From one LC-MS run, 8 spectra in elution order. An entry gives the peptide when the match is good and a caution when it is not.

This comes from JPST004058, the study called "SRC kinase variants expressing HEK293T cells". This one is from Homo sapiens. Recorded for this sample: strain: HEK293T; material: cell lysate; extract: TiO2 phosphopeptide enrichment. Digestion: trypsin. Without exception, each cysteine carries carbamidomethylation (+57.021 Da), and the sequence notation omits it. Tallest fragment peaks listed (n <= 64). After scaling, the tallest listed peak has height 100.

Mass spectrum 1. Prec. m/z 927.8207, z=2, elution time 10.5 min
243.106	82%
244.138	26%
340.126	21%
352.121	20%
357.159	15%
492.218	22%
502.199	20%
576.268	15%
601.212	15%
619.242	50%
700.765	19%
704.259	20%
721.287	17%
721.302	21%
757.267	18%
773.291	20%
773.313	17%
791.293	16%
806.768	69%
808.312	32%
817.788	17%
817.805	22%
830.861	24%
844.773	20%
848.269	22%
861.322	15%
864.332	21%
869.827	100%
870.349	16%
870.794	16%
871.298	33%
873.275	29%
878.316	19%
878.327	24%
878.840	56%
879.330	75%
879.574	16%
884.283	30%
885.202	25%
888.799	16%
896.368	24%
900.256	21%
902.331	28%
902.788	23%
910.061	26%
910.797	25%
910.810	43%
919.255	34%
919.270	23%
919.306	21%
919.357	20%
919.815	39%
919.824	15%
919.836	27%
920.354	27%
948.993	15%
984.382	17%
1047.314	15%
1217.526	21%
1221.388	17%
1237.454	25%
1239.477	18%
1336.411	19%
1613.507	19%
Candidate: NQGGYGGSSSSSSY(ph)GS(ph)GR
Match confidence: 40%
Also possible: NQGGYGGSSSSS(ph)SYGS(ph)GR (prob. 10%); NQGGYGGSSSSSS(ph)YGS(ph)GR (prob. 5%); NQGGYGGSSSSSS(ph)Y(ph)GSGR (prob. 5%); another sequence or form (prob. 40%)
Too few site-determining ions to place the modification firmly.
Annotated peaks for the first candidate:
243.106  b2
340.126  b4-NH3
502.199  b5-H2O
601.212  y5-H3PO4
700.765  y14-H3PO4++
704.259  b8-NH3
721.287  b8
791.293  b9-NH3
806.768  y16++
808.312  b9
870.794  y17++
871.298  y17++ M+1
878.327  b10-NH3
878.840  parent-H3PO4++
919.306  parent-NH3++
919.815  parent-NH3++ M+1
1047.314  y9
1221.388  y11
1237.454  y13-H3PO4

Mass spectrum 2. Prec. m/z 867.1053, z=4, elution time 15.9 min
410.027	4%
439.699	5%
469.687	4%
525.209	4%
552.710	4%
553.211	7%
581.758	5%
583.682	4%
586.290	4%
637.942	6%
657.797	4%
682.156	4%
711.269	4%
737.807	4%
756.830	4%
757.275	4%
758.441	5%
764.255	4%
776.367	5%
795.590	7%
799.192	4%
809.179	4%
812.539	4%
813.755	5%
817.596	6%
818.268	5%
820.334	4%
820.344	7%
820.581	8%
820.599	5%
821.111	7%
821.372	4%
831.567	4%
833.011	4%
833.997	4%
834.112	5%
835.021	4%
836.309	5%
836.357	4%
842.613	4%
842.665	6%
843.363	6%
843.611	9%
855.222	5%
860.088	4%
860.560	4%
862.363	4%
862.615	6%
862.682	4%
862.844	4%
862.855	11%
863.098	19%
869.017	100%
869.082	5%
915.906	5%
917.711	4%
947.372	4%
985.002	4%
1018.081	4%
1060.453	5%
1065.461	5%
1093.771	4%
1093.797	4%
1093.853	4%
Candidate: ST(ph)PEDHRNSSTETDQQPHS(ph)PDSSSSVHSIR
Match confidence: 20%
Also possible: S(ph)TPEDHRNSSTETDQQPHS(ph)PDSSSSVHSIR (prob. 10%); STPEDHRNS(ph)STETDQQPHS(ph)PDSSSSVHSIR (prob. 5%); another sequence or form (prob. 65%)
Too few site-determining ions to place the modification firmly.
Annotated peaks for the first candidate:
552.710  b9++
586.290  y11++
711.269  b12++
836.309  b21+++
842.613  parent-H3PO4++++
862.615  parent-H2O++++
862.844  parent-NH3++++
947.372  b16++

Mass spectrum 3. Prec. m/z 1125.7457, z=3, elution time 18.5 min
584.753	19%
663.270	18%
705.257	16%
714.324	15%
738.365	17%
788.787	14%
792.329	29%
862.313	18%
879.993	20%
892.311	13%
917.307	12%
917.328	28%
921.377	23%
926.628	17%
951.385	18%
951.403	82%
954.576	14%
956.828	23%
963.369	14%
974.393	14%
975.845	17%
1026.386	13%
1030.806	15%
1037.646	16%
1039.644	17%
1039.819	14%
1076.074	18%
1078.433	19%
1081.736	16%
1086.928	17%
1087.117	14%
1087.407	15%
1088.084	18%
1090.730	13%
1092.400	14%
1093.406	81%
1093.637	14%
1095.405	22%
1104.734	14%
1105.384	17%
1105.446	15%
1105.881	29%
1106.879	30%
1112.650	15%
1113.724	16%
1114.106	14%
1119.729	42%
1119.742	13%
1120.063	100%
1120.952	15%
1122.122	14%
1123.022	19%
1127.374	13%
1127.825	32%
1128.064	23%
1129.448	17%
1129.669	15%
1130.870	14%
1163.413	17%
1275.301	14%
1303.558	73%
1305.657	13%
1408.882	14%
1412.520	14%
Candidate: EPEM(ox)PGPREES(ph)EEEEDEDDEEEEEEEK
Match confidence: 90%
Modifications: oxidation on M4 and phosphorylation on S11 | Intensity explained: 24% | Bond coverage: 7 of 26 | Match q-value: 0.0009 | Residues the ladder does not order: E1-E10, S11-D16, E17-D18, E23-K27
Annotated peaks:
584.753  b10++
663.270  y5
705.257  y11++
788.787  b13-NH3++
792.329  y6
917.328  b15-H2O++
921.377  y7
1105.881  b18++
1119.729  parent-H2O+++
1120.063  parent-NH3+++
1163.413  b19++

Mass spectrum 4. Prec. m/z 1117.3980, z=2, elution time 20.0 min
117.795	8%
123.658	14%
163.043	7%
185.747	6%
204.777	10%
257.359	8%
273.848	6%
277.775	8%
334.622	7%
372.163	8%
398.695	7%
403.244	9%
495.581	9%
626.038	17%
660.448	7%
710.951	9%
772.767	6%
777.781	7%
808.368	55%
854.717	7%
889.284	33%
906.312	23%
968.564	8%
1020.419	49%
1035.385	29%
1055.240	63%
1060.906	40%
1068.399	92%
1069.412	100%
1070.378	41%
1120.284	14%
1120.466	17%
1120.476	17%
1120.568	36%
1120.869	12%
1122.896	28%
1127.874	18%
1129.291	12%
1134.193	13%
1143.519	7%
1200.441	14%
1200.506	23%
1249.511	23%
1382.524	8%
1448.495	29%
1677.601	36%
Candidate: (pyro)-QVTRDY(ph)DEEEQGY(ph)DSEK
Match confidence: 55%
Also possible: another sequence or form (prob. 45%)
Annotated peaks:
889.284  y7-NH3
906.312  y7
1035.385  y8
1068.399  parent-H3PO4++
1070.378  b8

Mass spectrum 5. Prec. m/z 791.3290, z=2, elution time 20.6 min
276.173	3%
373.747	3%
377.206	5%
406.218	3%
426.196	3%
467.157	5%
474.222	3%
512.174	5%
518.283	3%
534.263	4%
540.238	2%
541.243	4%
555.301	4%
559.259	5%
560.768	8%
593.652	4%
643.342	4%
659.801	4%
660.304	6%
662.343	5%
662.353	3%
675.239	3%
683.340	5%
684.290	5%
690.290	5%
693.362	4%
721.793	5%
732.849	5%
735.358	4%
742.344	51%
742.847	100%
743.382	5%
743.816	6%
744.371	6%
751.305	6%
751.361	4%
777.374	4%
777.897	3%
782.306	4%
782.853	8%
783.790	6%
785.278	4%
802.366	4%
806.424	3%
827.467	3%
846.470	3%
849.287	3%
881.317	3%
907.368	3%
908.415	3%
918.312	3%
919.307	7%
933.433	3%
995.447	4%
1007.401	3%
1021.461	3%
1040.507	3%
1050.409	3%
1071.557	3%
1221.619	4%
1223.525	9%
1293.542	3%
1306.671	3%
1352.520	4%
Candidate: TKDS(ph)GS(ph)ISLQETR
Match confidence: 70%
Also possible: T(ph)KDSGS(ph)ISLQETR (prob. 15%); another sequence or form (prob. 15%)
Too few site-determining ions to place the modification firmly.
Annotated peaks for the first candidate:
512.174  b4
540.238  b10-H3PO4++
742.344  parent-H3PO4++
751.305  b7-H3PO4
846.470  y7
849.287  b7
918.312  b8-H2O
995.447  y8-H2O
1352.520  y11

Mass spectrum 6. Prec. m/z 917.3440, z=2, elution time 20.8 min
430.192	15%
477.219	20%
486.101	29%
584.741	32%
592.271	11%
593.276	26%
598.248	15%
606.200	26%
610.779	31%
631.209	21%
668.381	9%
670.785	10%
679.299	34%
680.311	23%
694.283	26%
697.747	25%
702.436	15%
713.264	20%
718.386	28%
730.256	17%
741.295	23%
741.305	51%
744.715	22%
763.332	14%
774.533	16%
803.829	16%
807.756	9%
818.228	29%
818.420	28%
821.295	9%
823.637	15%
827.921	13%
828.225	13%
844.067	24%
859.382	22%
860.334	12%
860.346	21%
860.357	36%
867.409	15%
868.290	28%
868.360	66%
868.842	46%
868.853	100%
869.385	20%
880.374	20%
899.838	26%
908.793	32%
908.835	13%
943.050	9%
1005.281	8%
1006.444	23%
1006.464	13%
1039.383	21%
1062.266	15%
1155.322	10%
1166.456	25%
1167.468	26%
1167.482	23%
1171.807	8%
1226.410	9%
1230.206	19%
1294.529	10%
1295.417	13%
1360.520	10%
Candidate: S(ph)WGEQCPETSGTDSGR
Match confidence: 90%
Modifications: phosphorylation on S1 | Intensity explained: 18% | Bond coverage: 5 of 15 | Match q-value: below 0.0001 | Residues the ladder does not order: S1-E4, P7-T9, G11-R16
Annotated peaks:
592.271  y6
679.299  y7
730.256  b6-H3PO4
763.332  y8-NH3
828.225  b6
868.360  parent-H3PO4++
908.835  parent-NH3++
1006.444  y10
1166.456  y11
1167.468  y11 M+1
1294.529  y12

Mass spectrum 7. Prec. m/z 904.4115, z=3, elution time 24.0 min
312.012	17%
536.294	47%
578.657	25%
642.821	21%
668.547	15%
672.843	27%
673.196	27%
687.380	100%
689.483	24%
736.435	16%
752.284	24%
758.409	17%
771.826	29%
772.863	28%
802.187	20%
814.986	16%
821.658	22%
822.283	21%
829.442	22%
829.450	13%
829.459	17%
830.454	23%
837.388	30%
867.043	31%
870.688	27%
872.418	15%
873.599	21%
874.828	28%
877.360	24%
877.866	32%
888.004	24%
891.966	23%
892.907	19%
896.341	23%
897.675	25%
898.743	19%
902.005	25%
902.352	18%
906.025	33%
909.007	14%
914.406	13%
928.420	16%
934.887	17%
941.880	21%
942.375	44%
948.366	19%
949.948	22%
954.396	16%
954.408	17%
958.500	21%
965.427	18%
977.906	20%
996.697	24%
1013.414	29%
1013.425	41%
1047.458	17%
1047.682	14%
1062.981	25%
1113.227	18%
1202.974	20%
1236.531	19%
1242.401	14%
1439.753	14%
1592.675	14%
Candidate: IQQGEEEEKES(ph)SGEIEAAPVTGTGR
Match confidence: 50%
Also possible: IQQGEEEEKESS(ph)GEIEAAPVTGTGR (prob. 40%)
Too few site-determining ions to place the modification firmly.
Annotated peaks for the first candidate:
536.294  y11++
672.843  y14++
687.380  y7
758.409  y8
771.826  b14-H3PO4++
829.450  y9
877.360  b15++
877.866  b15++ M+1
892.907  b16-H3PO4++
898.743  parent-NH3+++
928.420  b17-H3PO4++
941.880  b16++
942.375  b16++ M+1
958.500  y10

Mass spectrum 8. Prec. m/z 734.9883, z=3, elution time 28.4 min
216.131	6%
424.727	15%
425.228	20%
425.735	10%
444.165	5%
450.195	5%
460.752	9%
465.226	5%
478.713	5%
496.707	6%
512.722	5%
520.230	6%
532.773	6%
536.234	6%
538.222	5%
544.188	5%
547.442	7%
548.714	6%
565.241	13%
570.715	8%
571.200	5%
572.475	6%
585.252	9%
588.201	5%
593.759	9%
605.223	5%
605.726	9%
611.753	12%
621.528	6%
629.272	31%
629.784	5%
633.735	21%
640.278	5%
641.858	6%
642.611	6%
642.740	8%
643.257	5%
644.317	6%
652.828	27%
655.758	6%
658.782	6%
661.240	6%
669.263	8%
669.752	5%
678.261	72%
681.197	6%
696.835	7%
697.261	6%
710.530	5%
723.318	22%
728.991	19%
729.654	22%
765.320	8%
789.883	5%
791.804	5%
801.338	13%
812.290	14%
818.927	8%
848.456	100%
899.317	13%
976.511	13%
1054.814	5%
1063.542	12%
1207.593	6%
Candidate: SKS(ph)QDADSPGSSGAPENLTFK
Match confidence: 55%
Also possible: S(ph)KSQDADSPGSSGAPENLTFK (prob. 30%); another sequence or form (prob. 15%)
Too few site-determining ions to place the modification firmly.
Annotated peaks for the first candidate:
216.131  b2
424.727  y7++
565.241  b12-H3PO4++
570.715  b11++
593.759  b13-H3PO4++
605.223  b12-H2O++
605.726  b12-NH3++
629.272  b14-H3PO4++
633.735  b13-H2O++
642.740  b13++
644.317  y13-NH3++
652.828  y13++
669.263  b14-H2O++
669.752  b14-NH3++
678.261  b14++
697.261  b6
728.991  parent-H2O+++
801.338  b8-H3PO4
812.290  b7
848.456  y7
899.317  b8
976.511  y9
1063.542  y10
1207.593  y12